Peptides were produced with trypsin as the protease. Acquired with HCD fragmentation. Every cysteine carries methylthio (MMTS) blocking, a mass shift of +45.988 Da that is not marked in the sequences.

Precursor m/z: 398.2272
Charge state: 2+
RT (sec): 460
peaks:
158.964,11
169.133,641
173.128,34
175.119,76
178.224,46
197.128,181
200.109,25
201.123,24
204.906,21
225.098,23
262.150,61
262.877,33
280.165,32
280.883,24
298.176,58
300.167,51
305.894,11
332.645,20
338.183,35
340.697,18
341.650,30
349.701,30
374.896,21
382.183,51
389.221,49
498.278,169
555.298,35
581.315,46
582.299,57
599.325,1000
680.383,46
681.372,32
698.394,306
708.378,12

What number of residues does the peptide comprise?
Number of residues: 7.

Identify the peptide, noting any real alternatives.
PVTVHSR
Chance of being right: 98%

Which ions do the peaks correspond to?
175.119 y1; 262.150 y2; 498.278 y4; 599.325 y5; 300.167 y5 2+; 698.394 y6; 349.701 y6 2+; 197.128 b2; 298.176 b3; 382.183 y3-NH3; 581.315 y5-H2O; 582.299 y5-NH3; 680.383 y6-H2O; 681.372 y6-NH3; 340.697 y6-H2O 2+; 280.165 b3-H2O; 169.133 a2; 389.221 p-H2O 2+; 173.128 int(VT-CO); 201.123 int(VT); 225.098 int(HS); 338.183 int(TVH)